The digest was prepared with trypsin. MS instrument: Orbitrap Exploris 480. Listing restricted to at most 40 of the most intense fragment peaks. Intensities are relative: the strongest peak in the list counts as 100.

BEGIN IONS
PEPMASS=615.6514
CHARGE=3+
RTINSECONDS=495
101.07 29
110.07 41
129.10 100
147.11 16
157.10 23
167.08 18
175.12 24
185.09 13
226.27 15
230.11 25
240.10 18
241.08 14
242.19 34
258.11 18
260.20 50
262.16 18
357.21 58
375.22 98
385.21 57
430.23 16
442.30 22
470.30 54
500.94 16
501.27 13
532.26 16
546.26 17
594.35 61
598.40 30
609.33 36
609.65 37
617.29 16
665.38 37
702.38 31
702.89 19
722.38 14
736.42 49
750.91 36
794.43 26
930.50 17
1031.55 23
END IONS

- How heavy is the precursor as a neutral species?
  1843.932 Da; that is (m/z − 1.00728) times 3.

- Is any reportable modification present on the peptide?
  No modifications to list.

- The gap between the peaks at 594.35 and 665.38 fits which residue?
  The step is 71.03; alanine (A) has residue mass 71.04 and matches it.

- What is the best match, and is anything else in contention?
  QESPSVSVTGHAAPGHKR - 0.99

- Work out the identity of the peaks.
  a1	101.07
immonium H	110.07
internal SP-CO	157.10
internal SP-H2O	167.08
y1	175.12
internal SP	185.09
a2	230.11
b2-H2O	240.10
b2-NH3	241.08
b2	258.11
y15^3	500.94
b11-H2O^2	546.26
y5	594.35
y12^2	609.33
parent-H2O^3	609.65
b13-H2O^2	617.29
y6	665.38
y14^2	702.38
y7	736.42
y15^2	750.91
y16^2	794.43
y9	930.50
y10	1031.55